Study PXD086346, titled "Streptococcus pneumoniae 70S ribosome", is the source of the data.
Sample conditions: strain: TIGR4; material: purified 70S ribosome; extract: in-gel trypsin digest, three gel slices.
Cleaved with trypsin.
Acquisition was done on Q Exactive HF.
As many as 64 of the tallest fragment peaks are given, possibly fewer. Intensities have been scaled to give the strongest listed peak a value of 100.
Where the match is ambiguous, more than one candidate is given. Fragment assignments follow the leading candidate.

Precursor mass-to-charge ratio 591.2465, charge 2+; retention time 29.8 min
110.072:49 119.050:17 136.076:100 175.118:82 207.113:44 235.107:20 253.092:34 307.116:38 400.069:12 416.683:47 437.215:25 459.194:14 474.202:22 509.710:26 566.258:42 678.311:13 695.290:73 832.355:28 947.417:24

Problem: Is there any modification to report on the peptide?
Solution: No modifications to list.

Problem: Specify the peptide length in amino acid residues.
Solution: The peptide is 9 residues long.

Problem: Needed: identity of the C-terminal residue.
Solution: It is arginine (R).

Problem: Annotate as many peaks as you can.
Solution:
mz,ion
136.076,immonium Y
175.118,y(1)
695.290,y(5)
110.072,immonium H
416.683,y(6)²⁺
207.113,a(2)
566.258,y(4)
253.092,int. DH
832.355,y(6)
509.710,y(8)²⁺
437.215,y(3)
474.202,y(7)²⁺
235.107,b(2)

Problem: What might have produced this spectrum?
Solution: YADHEEFDR (high)